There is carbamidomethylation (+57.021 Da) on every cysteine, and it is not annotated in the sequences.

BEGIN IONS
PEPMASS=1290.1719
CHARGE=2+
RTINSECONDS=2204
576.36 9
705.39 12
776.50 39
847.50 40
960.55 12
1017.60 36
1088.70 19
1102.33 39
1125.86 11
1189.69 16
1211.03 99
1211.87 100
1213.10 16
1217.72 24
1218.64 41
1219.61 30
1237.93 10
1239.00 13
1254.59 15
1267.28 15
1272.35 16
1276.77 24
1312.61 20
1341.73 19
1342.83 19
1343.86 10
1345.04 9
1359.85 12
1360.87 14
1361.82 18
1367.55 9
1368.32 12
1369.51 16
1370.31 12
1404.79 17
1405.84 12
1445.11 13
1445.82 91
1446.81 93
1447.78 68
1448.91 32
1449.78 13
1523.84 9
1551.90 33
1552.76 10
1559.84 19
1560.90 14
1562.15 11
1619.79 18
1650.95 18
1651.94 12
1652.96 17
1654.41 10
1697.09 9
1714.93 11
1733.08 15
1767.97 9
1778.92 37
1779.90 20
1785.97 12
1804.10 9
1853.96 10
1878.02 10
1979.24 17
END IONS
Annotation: 847.50: y8 | 776.50: y7 | 1778.92: y17 | 1017.60: y10 | 1551.90: y15 | 1276.77: y13 | 1779.90: y17 isotope | 1088.70: y11 | 1619.79: b16 | 1650.95: y16 | 1404.79: y14 | 1979.24: y19 | 1189.69: y12 | 1733.08: b17 | 960.55: y9 | 705.39: y6 | 1405.84: y14 isotope | 1651.94: y16 isotope | 1785.97: b18-H2O | 1714.93: b17-H2O | 1878.02: y18 | 1552.76: y15 isotope | 576.36: y5 | 1804.10: b18
Interpretation: IDGTTITVQVFQSTAGLAAENSVTR
Confidence: firm
Modified residues: none
Formula: C110H183N31O40
Theoretical neutral mass: 2578.3239 Da
Mass error: +2.1 ppm
Matched intensity: 31%
Cleavages seen: 15 of 24
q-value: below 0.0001
Source protein: V-type ATP synthase beta chain (atpB, A0AAC9QXH6)
Residues the ladder does not order: I1-I6, N21-R25

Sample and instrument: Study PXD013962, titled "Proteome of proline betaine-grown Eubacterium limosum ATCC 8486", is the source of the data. Organism: Eubacterium limosum. Experimental condition: strain: ATCC 8486; material: cells; medium: defined medium with 50 mM proline betaine; treatment: growth substrate proline betaine. Digest: trypsin. Run on Orbitrap Fusion. Fragments were measured at unit resolution, so match them within 0.5 m/z.